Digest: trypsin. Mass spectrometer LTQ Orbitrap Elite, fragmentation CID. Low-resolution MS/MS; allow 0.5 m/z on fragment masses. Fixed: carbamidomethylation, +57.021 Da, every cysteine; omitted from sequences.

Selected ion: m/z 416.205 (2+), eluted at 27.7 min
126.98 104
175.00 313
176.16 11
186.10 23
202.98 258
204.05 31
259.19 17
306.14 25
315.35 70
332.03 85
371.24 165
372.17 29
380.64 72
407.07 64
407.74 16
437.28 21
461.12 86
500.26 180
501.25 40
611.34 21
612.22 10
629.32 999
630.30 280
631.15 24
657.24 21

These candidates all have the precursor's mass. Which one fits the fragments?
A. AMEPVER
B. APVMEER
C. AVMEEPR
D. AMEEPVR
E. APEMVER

AMEEPVR, choice D.

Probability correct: 99%
Fragment annotation:
371.24,y3
500.26,y4
629.32,y5
315.35,y5++
380.64,y6++
202.98,b2
332.03,b3
461.12,b4
657.24,b6
611.34,y5-H2O
306.14,y5-H2O++
175.00,a2 or y1
407.07,p-H2O++
372.17,y3 13C
501.25,y4 13C
630.30,y5 13C